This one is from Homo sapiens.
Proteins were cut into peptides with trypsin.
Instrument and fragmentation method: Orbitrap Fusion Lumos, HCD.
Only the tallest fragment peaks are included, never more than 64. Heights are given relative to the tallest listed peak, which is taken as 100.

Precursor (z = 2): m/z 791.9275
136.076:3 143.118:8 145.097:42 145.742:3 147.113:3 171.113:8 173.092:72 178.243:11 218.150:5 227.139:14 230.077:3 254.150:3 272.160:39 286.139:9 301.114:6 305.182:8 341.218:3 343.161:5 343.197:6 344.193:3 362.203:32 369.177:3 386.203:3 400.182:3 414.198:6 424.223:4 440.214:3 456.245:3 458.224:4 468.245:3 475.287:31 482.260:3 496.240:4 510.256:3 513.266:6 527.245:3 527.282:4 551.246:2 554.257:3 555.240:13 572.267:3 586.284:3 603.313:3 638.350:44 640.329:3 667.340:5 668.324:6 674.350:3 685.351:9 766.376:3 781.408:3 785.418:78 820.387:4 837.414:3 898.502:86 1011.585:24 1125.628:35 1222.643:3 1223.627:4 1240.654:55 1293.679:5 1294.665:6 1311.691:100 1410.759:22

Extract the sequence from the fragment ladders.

The precursor has m/z 791.9275 and charge 2+, which gives a neutral mass of 1581.840 Da.

From a start of water plus a proton (19.018), the y ions read from the C-terminal end:
y1 147.113: +128.095 = K
y2 218.150: +71.037 = A
y3 305.182: +87.032 = S
y4 362.203: +57.021 = G
y5 475.287: +113.084 = L/I
y6 638.350: +163.063 = Y
y7 785.418: +147.068 = F
y8 898.502: +113.084 = L/I
y9 1011.585: +113.083 = L/I
y10 1125.628: +114.043 = N
y11 1240.654: +115.026 = D
y12 1311.691: +71.037 = A
y13 1410.759: +99.068 = V
MH+ minus the last y ion: 172.09 = a gap that fits A + T (order open)

b series read N-terminus first; origin at a proton (1.007):
b2 173.092: +172.085 = a gap that fits A + T (order open)
b3 272.160: +99.068 = V
b4 343.197: +71.037 = A
b5 458.224: +115.027 = D
b6 572.267: +114.043 = N
b7 685.351: +113.084 = L/I

Result: [172.085 Da]VADNLLFYLGSAK, incomplete where a mass is shown. L stands for leucine or isoleucine, which have the same mass.

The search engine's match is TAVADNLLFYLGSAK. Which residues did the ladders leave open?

TA accounts for the 172.085 gap (calc. 172.085).
Peptide mass: 1581.840 Da (calculated).

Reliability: near certain
Explained peaks: 147.113 -> y1+ | 218.150 -> y2+ | 305.182 -> y3+ | 362.203 -> y4+ | 475.287 -> y5+ | 638.350 -> y6+ | 785.418 -> y7+ | 898.502 -> y8+ | 1011.585 -> y9+ | 1125.628 -> y10+ | 1240.654 -> y11+ | 1311.691 -> y12+ | 1410.759 -> y13+ | 173.092 -> b2+ | 272.160 -> b3+ | 343.197 -> b4+ | 458.224 -> b5+ | 572.267 -> b6+ | 685.351 -> b7+ | 344.193 -> y4-H2O+ | 1222.643 -> y11-H2O+ | 1223.627 -> y11-NH3+ | 1293.679 -> y12-H2O+ | 1294.665 -> y12-NH3+ | 254.150 -> b3-H2O+ | 440.214 -> b5-H2O+ | 554.257 -> b6-H2O+ | 555.240 -> b6-NH3+ | 667.340 -> b7-H2O+ | 668.324 -> b7-NH3+ | 781.408 -> b8-NH3+ | 145.097 -> a2+ | 143.118 -> internal-AV-CO | 171.113 -> internal-AV | 230.077 -> internal-DN | 286.139 -> internal-VAD | 301.114 -> internal-ADN | 341.218 -> internal-NLL | 343.161 -> internal-DNL | 400.182 -> internal-VADN | 414.198 -> internal-ADNL | 424.223 -> internal-LFY | 456.245 -> internal-DNLL | 136.076 -> Imm-Y